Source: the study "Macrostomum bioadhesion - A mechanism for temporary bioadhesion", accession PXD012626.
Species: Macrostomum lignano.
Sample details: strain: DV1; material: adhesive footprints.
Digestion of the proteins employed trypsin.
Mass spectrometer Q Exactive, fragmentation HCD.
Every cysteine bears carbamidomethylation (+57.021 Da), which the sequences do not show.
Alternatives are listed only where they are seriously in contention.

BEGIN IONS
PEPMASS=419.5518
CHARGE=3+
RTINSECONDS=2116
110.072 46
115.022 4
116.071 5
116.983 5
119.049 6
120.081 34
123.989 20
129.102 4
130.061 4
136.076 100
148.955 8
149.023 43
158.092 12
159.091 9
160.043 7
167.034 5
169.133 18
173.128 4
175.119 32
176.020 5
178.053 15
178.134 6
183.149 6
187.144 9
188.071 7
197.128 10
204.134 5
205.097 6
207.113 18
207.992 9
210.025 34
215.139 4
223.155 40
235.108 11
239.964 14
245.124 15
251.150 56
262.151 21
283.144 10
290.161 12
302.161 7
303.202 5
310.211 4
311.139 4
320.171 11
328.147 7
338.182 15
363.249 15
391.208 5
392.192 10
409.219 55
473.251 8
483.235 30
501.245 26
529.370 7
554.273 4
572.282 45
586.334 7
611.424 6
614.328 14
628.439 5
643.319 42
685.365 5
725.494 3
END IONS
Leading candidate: HISYIAYFSR
Confidence: very strong
Formula: C60H85N15O15
Mass error: -1.1 ppm
Backbone bonds with an ion: 8 of 9
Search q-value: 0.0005
Order not fixed by the main ion series: H1-I2
Ion assignments: 175.119 [y1], 262.151 [y2], 409.219 [y3], 572.282 [y4], 643.319 [y5], 251.150 [b2], 338.182 [b3], 501.245 [b4], 614.328 [b5], 685.365 [b6], 158.092 [y1-NH3], 245.124 [y2-NH3], 391.208 [y3-H2O], 392.192 [y3-NH3], 554.273 [y4-H2O], 320.171 [b3-H2O], 483.235 [b4-H2O], 223.155 [a2], 473.251 [a4], 586.334 [a5], 207.113 [int AY-CO], 235.108 [int AY], 283.144 [int YF-CO], 311.139 [int YF], 110.072 [immonium H], 120.081 [immonium F], 136.076 [immonium Y]